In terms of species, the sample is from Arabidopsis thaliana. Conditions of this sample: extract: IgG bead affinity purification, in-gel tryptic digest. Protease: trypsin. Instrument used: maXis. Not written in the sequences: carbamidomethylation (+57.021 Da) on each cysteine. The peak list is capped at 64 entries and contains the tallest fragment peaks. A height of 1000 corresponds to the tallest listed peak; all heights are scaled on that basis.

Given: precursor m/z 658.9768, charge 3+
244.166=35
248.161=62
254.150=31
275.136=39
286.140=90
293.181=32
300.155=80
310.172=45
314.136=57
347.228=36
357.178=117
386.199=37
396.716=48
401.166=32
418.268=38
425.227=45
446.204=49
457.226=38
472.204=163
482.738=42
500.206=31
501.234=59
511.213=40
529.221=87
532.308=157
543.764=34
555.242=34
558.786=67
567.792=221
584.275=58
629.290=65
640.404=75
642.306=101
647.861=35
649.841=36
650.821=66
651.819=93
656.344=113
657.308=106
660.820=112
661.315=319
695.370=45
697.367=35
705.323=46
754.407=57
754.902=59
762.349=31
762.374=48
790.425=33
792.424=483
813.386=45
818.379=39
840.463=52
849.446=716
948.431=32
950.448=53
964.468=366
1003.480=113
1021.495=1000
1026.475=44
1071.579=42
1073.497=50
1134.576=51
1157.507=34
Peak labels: 244.17 (y2) | 1026.48 (y10) | 1157.51 (y11) | 705.32 (b6) | 314.14 (b3-NH3)
Peptide call: KSDICTIMYTSGTTGDPK
How sure: 90%
Modified residues: only the fixed ones | Formula: C82H135N21O31S2 | Mass error: +0.6 ppm | Explained intensity: 3% | Bond coverage: 4 of 17 | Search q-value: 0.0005 | Measured neutral mass: 1973.909 Da